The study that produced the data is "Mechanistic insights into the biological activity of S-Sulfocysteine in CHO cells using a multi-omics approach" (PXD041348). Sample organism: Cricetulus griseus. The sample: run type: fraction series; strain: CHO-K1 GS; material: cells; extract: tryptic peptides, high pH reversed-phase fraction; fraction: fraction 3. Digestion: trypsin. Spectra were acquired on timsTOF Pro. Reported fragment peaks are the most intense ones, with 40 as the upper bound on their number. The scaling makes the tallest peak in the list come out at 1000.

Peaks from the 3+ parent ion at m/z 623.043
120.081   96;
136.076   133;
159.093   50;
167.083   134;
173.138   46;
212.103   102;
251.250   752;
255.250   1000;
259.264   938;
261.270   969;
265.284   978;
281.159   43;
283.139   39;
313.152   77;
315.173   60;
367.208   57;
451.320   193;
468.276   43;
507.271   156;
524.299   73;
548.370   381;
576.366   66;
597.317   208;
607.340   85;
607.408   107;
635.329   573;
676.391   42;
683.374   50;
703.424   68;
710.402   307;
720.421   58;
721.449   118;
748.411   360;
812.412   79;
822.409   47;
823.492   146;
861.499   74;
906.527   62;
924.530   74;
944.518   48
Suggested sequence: [TMTpro]-SDQILTAINGVK[TMTpro] [98%]
Explained intensity: 19%
Cleavages seen: 7 of 11
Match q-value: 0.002
Peaks accounted for: {"b3": 635.329, "b4": 748.411, "y1": 451.320, "b2": 507.271, "y4": 721.449, "y3": 607.408, "a3": 607.340, "b5": 861.499, "a4": 720.421}